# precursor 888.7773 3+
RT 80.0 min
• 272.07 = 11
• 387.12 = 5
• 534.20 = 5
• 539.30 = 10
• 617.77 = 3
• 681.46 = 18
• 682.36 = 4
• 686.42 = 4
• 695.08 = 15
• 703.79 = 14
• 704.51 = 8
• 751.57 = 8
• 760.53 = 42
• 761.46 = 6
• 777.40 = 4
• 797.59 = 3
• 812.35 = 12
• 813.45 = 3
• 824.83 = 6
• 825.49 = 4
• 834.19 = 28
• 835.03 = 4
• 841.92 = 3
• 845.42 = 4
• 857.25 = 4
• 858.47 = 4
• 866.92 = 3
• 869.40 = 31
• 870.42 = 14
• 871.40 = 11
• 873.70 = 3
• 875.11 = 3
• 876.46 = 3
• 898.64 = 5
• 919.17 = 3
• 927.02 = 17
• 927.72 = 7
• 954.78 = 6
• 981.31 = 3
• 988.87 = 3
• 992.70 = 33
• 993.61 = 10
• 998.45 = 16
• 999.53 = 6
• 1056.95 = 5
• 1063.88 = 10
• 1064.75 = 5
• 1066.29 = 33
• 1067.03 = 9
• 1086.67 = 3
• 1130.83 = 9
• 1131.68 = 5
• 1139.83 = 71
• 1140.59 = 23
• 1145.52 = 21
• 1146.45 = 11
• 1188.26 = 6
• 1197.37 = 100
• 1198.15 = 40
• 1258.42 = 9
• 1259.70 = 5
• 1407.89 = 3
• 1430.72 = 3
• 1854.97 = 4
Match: LRPGDPPTLDTATALFEGMFFDPR
Posterior probability: 0.99
Modified residues: none | Molecular formula: C121H182N30O36S | Intensity explained: 72% | Backbone bonds with an ion: 11 of 23 | Protein: DNA-directed RNA polymerase subunit beta (rpoB, A0A4Q0T5U3) | Precursor neutral mass: 2663.310 Da | Order taken from the database: L1-D5, P6-A12, T13-A14, P23-R24
Ion assignments: 272.07 y2; 387.12 y3; 534.20 y4; 681.46 y5; 812.35 y6; 869.40 y7; 998.45 y8; 1145.52 y9; 1258.42 y10; 1430.72 y12; 1063.88 y19^2; 539.30 b5; 617.77 b12^2; 703.79 b14^2; 760.53 b15^2; 834.19 b16^2; 898.64 b17^2; 927.02 b18^2; 992.70 b19^2; 1066.29 b20^2; 1139.83 b21^2; 1197.37 b22^2; 695.08 b14-H2O^2; 1130.83 b21-H2O^2; 1188.26 b22-H2O^2; 682.36 y5 isotope; 813.45 y6 isotope; 870.42 y7 isotope; 999.53 y8 isotope; 1146.45 y9 isotope

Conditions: The sample comes from Granulicella sp. The sample: strain: WH15; genome: CP042596; material: cells (cytosolic protein extract); time: day 4 of growth; medium: PSYL5 medium. enzyme=trypsin. These are CID spectra acquired on LTQ Orbitrap Velos. Fragment m/z values are accurate only to about 0.5.